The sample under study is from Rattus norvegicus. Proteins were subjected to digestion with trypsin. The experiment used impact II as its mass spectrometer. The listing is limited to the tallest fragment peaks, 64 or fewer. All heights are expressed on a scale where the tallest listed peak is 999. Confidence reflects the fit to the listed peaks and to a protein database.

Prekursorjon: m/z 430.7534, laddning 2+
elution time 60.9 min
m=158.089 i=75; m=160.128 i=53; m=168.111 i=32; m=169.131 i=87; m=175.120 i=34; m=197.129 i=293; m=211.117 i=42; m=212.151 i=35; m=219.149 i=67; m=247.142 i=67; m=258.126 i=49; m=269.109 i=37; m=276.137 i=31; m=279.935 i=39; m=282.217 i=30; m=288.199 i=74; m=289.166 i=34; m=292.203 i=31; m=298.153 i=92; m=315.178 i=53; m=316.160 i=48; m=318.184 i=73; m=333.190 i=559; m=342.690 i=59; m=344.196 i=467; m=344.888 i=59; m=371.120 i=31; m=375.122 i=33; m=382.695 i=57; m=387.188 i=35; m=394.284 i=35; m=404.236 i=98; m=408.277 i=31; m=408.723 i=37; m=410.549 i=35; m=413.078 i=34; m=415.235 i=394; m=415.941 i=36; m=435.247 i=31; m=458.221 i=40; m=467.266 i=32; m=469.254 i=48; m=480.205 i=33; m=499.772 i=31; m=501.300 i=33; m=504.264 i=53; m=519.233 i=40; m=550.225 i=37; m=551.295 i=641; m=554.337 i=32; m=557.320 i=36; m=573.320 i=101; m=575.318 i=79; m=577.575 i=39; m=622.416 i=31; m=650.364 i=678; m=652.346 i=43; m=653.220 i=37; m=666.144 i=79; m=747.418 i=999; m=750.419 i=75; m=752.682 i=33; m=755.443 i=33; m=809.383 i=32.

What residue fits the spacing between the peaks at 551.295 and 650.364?
The gap is 99.069, which matches valine (V), residue mass 99.068.

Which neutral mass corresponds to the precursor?
859.492 Da, the result of (m/z minus 1.00728) times 2.

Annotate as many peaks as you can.
333.190,y2 +WK
551.295,y4 +FA
650.364,y5 +V
747.418,y6 +P
315.178,y2-H2O
316.160,y2-NH3
292.203,b3-H2O
282.217,a3
197.129,int. PV
219.149,int. VF-CO
247.142,int. VF
344.196,int. PVF
415.235,int. PVFA

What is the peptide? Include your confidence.
IPVFAWK
Conf.: secure
Other contenders: none close